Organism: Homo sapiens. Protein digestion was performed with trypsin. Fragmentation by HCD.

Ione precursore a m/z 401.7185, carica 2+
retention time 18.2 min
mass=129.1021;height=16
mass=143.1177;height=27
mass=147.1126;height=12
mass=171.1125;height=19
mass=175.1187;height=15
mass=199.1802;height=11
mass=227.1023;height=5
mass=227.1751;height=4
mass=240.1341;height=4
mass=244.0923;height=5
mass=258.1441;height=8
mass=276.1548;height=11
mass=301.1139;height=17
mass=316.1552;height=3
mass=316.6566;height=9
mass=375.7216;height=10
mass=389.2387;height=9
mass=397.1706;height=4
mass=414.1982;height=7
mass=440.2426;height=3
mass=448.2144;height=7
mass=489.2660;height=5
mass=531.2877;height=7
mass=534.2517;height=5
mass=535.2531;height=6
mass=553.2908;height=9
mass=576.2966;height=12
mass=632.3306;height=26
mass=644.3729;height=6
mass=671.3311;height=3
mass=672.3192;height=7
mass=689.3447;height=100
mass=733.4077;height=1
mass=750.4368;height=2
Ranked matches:
#1 IGNELEK (prob. 0.99)
Molecular formula: C34H59N9O13 | Theoretical neutral mass: 801.4232 Da | Protein's organism: Homo sapiens | Measured neutral mass: 801.422 Da | Residues whose order the peaks leave open: N3-E4
Annotated peaks:
147.1126 → y1
276.1548 → y2
389.2387 → y3
689.3447 → y6
171.1125 → b2
414.1982 → b4
129.1021 → y1-H2O
258.1441 → y2-H2O
671.3311 → y6-H2O
672.3192 → y6-NH3
397.1706 → b4-NH3
143.1177 → a2
244.0923 → NE internal
301.1139 → GNE internal